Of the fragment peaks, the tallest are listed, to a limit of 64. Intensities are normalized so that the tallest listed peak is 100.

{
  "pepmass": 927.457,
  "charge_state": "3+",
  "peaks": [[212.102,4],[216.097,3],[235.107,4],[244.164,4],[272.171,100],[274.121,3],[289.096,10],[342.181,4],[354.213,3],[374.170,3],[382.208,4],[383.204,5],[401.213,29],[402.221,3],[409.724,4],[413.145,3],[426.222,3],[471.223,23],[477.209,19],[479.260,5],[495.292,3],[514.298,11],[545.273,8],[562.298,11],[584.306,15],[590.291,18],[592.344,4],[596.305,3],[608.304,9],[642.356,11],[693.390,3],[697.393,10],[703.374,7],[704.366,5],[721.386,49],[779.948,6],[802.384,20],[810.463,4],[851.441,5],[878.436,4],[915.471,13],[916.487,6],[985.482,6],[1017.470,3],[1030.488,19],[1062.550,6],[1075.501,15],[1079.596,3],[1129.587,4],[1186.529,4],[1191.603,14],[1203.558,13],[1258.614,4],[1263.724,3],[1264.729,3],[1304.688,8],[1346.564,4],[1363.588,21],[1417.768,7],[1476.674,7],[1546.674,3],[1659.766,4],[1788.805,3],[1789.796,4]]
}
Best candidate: EPPNGILPPFELLC[Carbamidomethyl]QC[Carbamidomethyl]LC[Carbamidomethyl]QLEPR (99%)
Molecular formula: C122H194N32O36S3
Monoisotopic mass: 2779.3496 Da
Share of listed intensity explained: 80%
Cleavages seen: 13 of 22
Order not fixed by the main ion series: E1-I6, P8-F10, C16-L17, P22-R23
Fragment assignments: 212.102 (int. PN), 272.171 (y2), 274.121 (int. LC[Carbamidomethyl]), 289.096 (int. C[Carbamidomethyl]Q), 342.181 (int. PPF), 374.170 (int. PFE), 382.208 (int. PNGI), 383.204 (y3-H2O), 401.213 (y3), 402.221 (y3 isotope), 471.223 (int. PPFE), 477.209 (b5-H2O), 479.260 (int. PPNGI), 495.292 (int. PNGIL), 514.298 (y4), 584.306 (int. PPFEL), 590.291 (b6-H2O), 592.344 (int. PPNGIL), 608.304 (b6), 642.356 (y5), 693.390 (a7), 697.393 (int. PPFELL), 703.374 (b7-H2O), 704.366 (b7-NH3), 721.386 (b7), 802.384 (y6), 1030.488 (y16 2+), 1062.550 (b10), 1075.501 (y8), 1186.529 (y9-NH3), 1191.603 (b11), 1203.558 (y9), 1304.688 (b12), 1346.564 (y10-NH3), 1363.588 (y10), 1417.768 (b13), 1476.674 (y11)

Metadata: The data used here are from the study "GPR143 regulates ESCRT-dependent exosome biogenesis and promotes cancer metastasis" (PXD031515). Taxonomy: Homo sapiens. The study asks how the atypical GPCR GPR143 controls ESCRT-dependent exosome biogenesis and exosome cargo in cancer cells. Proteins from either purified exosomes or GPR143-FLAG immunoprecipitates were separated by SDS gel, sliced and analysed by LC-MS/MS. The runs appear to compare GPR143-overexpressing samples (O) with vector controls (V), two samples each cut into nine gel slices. MS used: Q Exactive.